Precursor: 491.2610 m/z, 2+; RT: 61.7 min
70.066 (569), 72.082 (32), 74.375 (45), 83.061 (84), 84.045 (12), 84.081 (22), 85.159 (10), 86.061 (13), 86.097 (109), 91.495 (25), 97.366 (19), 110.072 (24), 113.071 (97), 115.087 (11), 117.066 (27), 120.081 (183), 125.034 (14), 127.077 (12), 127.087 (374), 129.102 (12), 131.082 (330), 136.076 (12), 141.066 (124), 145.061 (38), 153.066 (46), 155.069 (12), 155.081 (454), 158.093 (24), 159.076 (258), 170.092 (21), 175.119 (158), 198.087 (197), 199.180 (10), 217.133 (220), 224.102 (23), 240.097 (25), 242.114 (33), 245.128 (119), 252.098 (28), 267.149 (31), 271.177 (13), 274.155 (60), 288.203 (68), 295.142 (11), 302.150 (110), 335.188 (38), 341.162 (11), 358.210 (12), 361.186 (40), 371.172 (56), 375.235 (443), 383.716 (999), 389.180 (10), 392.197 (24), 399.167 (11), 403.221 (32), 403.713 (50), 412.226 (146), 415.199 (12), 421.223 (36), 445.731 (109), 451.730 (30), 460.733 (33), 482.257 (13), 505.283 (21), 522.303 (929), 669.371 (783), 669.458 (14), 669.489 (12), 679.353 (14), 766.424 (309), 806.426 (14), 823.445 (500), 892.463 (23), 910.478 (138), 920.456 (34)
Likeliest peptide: ASGPFFSLR [very strong]
Mods: none; Elemental formula: C46H68N12O12; Error: -0.5 ppm; Share of listed intensity explained: 88%; Cleavages seen: 8 of 8; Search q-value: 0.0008; Protein match: ATP synthase subunit b (atpF, A1B616); Position in protein: 18-26; Taxon: Paracoccus denitrificans; Neutral mass: 980.507 Da; Termini: one end was not made by the enzyme
Peak annotations: 175.119 is y1; 288.203 is y2; 375.235 is y3; 522.303 is y4; 669.371 is y5; 335.188 is y5++; 766.424 is y6; 383.716 is y6++; 823.445 is y7; 412.226 is y7++; 910.478 is y8; 159.076 is b2; 158.093 is y1-NH3; 271.177 is y2-NH3; 358.210 is y3-NH3; 806.426 is y7-NH3; 403.221 is y7-H2O++; 403.713 is y7-NH3++; 892.463 is y8-H2O; 141.066 is b2-H2O; 198.087 is b3-H2O; 295.142 is b4-H2O; 131.082 is a2; 482.257 is p-H2O++; 117.066 is int SG-CO; 127.087 is int GP-CO; 145.061 is int SG; 155.081 is int GP; 217.133 is int PF-CO; 224.102 is int SGP-H2O; 242.114 is int SGP; 245.128 is int PF; 302.150 is int GPF; 389.180 is int SGPF; 392.197 is int PFF; 70.066 is immonium P; 86.097 is immonium L/I; 120.081 is immonium F

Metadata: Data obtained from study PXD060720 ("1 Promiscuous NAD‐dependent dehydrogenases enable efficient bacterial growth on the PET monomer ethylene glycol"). The material is from Paracoccus denitrificans SD1. Experimental condition: material: cells. Proteins were proteolysed with trypsin. Fragmentation by HCD; spectra measured on Orbitrap Exploris 480.